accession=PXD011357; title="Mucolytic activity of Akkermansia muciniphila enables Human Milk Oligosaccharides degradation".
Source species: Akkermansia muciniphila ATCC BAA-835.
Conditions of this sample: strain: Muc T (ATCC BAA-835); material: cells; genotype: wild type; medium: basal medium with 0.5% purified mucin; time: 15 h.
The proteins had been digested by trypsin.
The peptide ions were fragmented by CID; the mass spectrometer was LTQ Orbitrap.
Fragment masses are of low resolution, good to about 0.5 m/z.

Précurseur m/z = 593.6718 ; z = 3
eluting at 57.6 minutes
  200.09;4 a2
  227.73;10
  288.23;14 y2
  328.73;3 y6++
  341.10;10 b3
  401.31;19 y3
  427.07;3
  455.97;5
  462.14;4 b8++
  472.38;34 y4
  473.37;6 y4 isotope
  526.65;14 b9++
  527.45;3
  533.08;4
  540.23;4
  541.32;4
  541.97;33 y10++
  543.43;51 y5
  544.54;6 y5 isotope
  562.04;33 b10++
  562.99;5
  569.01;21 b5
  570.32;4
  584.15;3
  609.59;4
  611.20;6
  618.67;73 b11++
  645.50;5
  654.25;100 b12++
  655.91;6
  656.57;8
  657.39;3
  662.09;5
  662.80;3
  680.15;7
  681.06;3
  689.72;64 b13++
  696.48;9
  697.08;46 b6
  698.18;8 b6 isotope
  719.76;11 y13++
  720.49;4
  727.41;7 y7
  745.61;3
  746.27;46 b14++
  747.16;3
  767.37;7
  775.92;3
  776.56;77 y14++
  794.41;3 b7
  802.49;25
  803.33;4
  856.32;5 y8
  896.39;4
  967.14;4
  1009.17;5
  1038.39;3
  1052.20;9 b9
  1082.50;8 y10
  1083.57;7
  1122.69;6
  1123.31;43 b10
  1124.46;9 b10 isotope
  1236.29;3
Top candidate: NLLDLQPEEAIAAILR
Reliability: near certain
Other candidates: none found
Modifications: none
Theoretical neutral mass: 1777.9938 Da
Mass error: -0.1 ppm
Intensity explained: 81%
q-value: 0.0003
Protein match: DNA topoisomerase (ATP-hydrolyzing) (Amuc_1286, B2URM6)
Species: Akkermansia muciniphila
Neutral mass: 1777.994 Da